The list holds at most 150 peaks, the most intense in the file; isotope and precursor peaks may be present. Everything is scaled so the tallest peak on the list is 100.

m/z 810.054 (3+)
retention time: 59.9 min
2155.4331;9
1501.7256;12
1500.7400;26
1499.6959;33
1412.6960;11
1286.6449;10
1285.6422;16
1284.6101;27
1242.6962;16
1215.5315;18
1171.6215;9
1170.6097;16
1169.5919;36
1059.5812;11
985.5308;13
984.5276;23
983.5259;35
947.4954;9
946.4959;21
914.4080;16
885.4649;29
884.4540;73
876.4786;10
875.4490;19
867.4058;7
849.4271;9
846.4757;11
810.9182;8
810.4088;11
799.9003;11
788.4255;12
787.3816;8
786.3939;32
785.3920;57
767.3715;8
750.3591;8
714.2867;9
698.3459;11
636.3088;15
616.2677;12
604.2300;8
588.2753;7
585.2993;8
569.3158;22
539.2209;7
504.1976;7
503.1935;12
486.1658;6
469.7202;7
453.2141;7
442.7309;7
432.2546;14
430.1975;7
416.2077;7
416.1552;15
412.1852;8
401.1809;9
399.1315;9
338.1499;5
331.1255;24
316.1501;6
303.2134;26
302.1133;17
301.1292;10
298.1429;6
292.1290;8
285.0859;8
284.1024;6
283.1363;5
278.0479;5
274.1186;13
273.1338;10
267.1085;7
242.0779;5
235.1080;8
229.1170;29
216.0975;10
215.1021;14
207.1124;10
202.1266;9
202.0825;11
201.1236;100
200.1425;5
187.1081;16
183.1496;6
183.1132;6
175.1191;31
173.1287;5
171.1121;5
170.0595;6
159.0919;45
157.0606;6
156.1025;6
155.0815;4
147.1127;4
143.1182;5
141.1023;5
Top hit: DLSNWDVVSQDWVVSEHEKR
P(correct): 0.99
Calculated monoisotopic mass: 2427.1455 Da | Matched intensity: 66% | Cleavages seen: 18 of 19 | Protein: Beta-glucosidase cel3A (MMYC01_203189, A0A175WCP3) | Position in protein: 835-854 | Protein's organism: Madurella mycetomatis | Stretches of unproven order: D1-L2
Ions assigned: 159.09 (imm W); 175.12 (y1); 187.11 (int(VS)); 201.12 (a2); 202.08 (int(SN)); 202.13 (a2 isotope); 215.10 (int(DV)); 216.10 (int(SQ)); 229.12 (b2); 267.11 (int(EH)); 273.13 (int(NW-CO)); 274.12 (int(WD-CO)); 298.14 (b3-H2O); 301.13 (int(NW)); 302.11 (int(WD)); 303.21 (y2); 316.15 (b3); 331.13 (int(SQD)); 401.18 (int(WDV)); 412.19 (b4-H2O); 416.16 (int(NWD)); 430.20 (b4); 432.25 (y3); 442.73 (y7^2+); 569.32 (y4); 585.30 (y9^2+); 588.28 (a5); 616.27 (b5); 698.35 (y5); 714.29 (b6-NH3); 750.36 (y12^2+); 767.37 (y6-H2O); 785.39 (y6); 786.39 (y6 isotope); 799.90 (y13^2+); 849.43 (y14^2+); 884.45 (y7); 885.46 (y7 isotope); 983.53 (y8); 984.53 (y8 isotope); 985.53 (y8 2nd isotope); 1169.59 (y9); 1284.61 (y10); 1412.70 (y11); 1499.70 (y12)

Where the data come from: Species: Madurella mycetomatis. Sample conditions: strain: MM55; material: mycelia; treatment: iron limitation; time: 7 days; medium: iron-deplete yeast nitrogen base with glucose and glutamine, pH 6.5; extract: SDS lysate, FASP tryptic digest. Digest: trypsin. Instrument: Q Exactive, HCD.